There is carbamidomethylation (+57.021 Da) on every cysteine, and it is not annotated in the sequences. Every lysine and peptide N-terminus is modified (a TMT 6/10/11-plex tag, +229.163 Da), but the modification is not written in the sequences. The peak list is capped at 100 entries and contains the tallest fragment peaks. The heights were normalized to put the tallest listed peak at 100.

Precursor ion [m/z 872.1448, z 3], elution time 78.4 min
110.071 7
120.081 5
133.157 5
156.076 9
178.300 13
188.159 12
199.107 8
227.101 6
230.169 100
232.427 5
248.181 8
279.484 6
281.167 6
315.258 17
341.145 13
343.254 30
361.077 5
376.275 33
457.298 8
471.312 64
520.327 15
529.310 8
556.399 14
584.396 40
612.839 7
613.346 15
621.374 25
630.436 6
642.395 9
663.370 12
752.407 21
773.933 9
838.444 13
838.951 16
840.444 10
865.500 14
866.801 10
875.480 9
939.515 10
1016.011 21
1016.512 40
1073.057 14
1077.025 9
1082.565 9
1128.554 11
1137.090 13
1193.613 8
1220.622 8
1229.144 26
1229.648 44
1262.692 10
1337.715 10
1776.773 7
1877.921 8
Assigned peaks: 376.28 -> y1 | 520.33 -> y3 | 621.37 -> y4 | 752.41 -> y5 | 865.50 -> y6 | 773.93 -> y12++ | 838.44 -> y13++ | 1016.01 -> y16++ | 343.25 -> b1 | 471.31 -> b2 | 584.40 -> b3 | 612.84 -> b8++ | 315.26 -> a1 | 556.40 -> a3 | 230.17 -> tag ion | 838.95 -> y13++ M+1 | 1016.51 -> y16++ M+1
Call: LQIPEEEREPVEAIMTGSK
Probability: 0.99
Modified residues: only the fixed ones | Formula: C108[13C]8H194N26[15N]2O37S | Calculated mass: 2613.4089 Da | Share of listed intensity explained: 55% | Bonds covered: 11 of 18 | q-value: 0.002 | Organism: Mus musculus | Observed mass: 2613.413 Da | Order not shown by the fragments: P4-E6, E9-A13, G17-S18

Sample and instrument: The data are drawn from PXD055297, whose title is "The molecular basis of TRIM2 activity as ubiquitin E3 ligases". The study's record names Homo sapiens and Mus musculus. Proteins were digested with trypsin. Fragmented using HCD.